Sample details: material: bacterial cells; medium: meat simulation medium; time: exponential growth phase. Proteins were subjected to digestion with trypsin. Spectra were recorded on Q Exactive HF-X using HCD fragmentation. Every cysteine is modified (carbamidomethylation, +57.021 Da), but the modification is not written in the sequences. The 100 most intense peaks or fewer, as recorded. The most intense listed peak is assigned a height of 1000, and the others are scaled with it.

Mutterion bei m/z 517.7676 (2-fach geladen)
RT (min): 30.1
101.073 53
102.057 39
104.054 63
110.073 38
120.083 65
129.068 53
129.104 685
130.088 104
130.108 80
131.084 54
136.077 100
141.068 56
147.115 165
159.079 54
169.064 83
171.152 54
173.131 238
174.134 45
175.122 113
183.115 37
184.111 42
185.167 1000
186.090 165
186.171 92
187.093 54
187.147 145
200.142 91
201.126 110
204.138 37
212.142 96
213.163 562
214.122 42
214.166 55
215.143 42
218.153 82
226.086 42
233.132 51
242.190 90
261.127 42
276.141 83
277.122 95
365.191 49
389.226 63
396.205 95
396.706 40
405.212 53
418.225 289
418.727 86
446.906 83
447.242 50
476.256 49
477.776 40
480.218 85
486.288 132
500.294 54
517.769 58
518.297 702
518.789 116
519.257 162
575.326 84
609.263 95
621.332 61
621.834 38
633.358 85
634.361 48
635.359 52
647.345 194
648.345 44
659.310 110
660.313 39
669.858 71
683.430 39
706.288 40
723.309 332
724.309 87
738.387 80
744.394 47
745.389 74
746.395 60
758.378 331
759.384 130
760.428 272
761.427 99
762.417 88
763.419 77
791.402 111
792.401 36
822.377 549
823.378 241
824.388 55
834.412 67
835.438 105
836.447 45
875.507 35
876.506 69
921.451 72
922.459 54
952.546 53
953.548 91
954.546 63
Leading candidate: LVVNEDM[Oxidation]AK
Match probability: 90%
Also possible: none
Modifications: oxidation on M7 | Elemental formula: C43H75N11O16S | Theoretical neutral mass: 1033.5114 Da | Precursor error: +8.9 ppm | Share of listed intensity explained: 47% | Bonds covered: 8 of 8 | Protein: ABC transporter substrate-binding protein (RAK27_06780, A0AAW9JSW3) | Residues: 310-318 | Taxon: Carnobacterium maltaromaticum | Observed mass: 1033.521 Da | Residues the ladder does not order: none
Peak identities:
102.057  imm E
104.054  imm M
129.104  y1-H2O
130.088  y1-NH3
130.108  y1-H2O iso1
147.115  y1
185.167  a2
186.171  a2 iso1
200.142  y2-H2O
201.126  y2-NH3
213.163  b2
214.166  b2 iso1
218.153  y2
365.191  y3
480.218  y4
517.769  precursor++
609.263  y5
659.310  y6-CH4SO
660.313  y6-CH4SO iso1
706.288  y6-NH3
723.309  y6
724.309  y6 iso1
758.378  y7-CH4SO
759.384  y7-CH4SO iso1
822.377  y7
823.378  y7 iso1
824.388  y7 iso2
921.451  y8
922.459  y8 iso1